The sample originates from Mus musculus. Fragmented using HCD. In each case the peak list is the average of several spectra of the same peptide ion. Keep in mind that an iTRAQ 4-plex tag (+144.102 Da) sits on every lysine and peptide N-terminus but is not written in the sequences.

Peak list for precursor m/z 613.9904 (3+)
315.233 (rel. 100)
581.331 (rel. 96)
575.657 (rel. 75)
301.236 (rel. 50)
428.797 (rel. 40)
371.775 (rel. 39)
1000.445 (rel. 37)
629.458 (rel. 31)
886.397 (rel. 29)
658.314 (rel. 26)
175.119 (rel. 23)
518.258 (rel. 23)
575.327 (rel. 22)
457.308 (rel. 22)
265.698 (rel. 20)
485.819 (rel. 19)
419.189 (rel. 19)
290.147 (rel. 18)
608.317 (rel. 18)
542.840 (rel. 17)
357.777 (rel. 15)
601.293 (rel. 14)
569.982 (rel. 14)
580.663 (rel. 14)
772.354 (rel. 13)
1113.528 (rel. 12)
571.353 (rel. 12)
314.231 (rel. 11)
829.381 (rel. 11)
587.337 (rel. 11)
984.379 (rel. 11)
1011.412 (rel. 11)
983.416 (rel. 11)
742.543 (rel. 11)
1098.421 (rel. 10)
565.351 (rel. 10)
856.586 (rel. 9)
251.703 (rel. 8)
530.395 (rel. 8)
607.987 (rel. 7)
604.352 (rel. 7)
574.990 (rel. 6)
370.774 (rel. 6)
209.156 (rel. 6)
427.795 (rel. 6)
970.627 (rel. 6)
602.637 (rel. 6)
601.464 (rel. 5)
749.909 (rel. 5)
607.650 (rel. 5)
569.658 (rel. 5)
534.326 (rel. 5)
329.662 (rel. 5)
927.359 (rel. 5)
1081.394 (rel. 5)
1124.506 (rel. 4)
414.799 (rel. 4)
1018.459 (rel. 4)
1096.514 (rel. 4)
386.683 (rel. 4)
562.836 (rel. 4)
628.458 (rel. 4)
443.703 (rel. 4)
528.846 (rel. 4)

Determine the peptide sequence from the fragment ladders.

The precursor is at m/z 613.9904, its charge is 3+, and its neutral mass is 1838.949 Da.

y fragments, read from the C-terminus, starting with one water and one proton (19.018):
y1 175.119: +156.101 = R
y2 290.147: +115.028 = D
y3 419.189: +129.042 = E
y4 518.258: +99.069 = V
y(n) 927.359: +409.101 = a gap of unknown composition
y(n) 984.379: +57.020 = G
y(n) 1098.421: +114.042 = N
Delta (MH+ - last y): 741.54 = a gap of unknown composition

Here is the b series, read from the N-terminus and starting from a proton (1.007):
b2 530.395: +529.388 = a gap that could be K(+144.10) + L/I, after taking off the terminal +144.10
b3 629.458: +99.063 = V
b4 742.543: +113.085 = L/I
b5 856.586: +114.043 = N
b(n) 970.627: +114.041 = maybe N, or G + G

From b 970.627, y 927.359 and the neutral mass: 57.02 = G
From b 970.627, y 518.258 and the neutral mass: 352.08 = a gap of unknown composition

From these steps alone: [gap 529.388]VLNGG[gap 352.08]VEDR. L stands for leucine or isoleucine, which have the same mass.

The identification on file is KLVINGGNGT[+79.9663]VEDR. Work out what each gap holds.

[+144.1021]-K[+144.1021]L accounts for the 529.388 gap (calc. 529.383).
NGT[+79.9663] accounts for the 352.08 gap (calc. 352.078).
Calculated mass 1838.950 Da; observed 1838.949 Da.

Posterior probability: 99%
Ion assignments: 175.119 = y1 | 209.156 = b1++ | 265.698 = b2++ | 290.147 = y2 | 315.233 = b3++ | 329.662 = y6-H3PO4++ | 371.775 = b4++ | 386.683 = y7-H3PO4++ | 419.189 = y3 | 428.797 = b5++ | 443.703 = y9-H3PO4++ | 457.308 = b6++ | 485.819 = b7++ | 518.258 = y4 | 530.395 = b2 | 534.326 = b8-NH3++ | 542.840 = b8++ | 562.836 = b9-NH3++ | 571.353 = b9++ | 581.331 = prec-H3PO4+++ | 601.293 = y5-H3PO4 | 601.464 = a3 | 607.987 = prec-H2O+++ | 608.317 = prec-NH3+++ | 629.458 = b3 | 658.314 = y6-H3PO4 | 742.543 = b4 | 772.354 = y7-H3PO4 | 829.381 = y8-H3PO4 | 856.586 = b5 | 886.397 = y9-H3PO4 | 927.359 = y8 | 970.627 = b7 | 984.379 = y9 | 1000.445 = y10-H3PO4 | 1081.394 = y10-NH3 | 1098.421 = y10 | 1113.528 = y11-H3PO4